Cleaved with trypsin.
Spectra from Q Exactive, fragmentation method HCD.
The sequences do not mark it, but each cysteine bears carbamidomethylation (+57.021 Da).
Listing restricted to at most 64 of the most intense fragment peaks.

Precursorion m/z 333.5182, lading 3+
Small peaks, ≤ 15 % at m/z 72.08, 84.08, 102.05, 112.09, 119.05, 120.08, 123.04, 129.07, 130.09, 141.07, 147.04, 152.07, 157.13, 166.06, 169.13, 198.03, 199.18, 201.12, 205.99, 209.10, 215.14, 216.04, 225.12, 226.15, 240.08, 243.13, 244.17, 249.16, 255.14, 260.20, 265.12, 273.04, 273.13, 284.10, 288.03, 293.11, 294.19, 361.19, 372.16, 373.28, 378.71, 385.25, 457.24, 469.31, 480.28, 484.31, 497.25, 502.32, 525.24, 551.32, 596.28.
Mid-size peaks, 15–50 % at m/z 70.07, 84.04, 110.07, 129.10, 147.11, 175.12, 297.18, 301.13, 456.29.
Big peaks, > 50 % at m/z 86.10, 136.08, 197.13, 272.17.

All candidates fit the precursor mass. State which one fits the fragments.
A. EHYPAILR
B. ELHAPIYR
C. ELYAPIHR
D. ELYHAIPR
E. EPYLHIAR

D fits best. Matched b and y fragment ions: 1 for A, 3 for B, 4 for C, 7 for D and 1 for E.

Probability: 99%
Identified fragments: 86.10 imm. L/I | 136.08 imm. Y | 272.17 y2 | 297.18 y5^2+ | 456.29 y4 | 110.07 imm. H | 301.13 int(YH) | 175.12 y1 | 84.04 imm. E-18 | 70.07 imm. P | 525.24 b4-18 | 378.71 y6^2+ | 255.14 y2-17 | 215.14 a2 | 596.28 b5-18 | 273.13 int(YH-28) | 102.05 a1 | 385.25 y3 | 372.16 int(YHA) | 209.10 int(HA) | 225.12 b2-18 | 243.13 b2 | 112.09 imm. R-17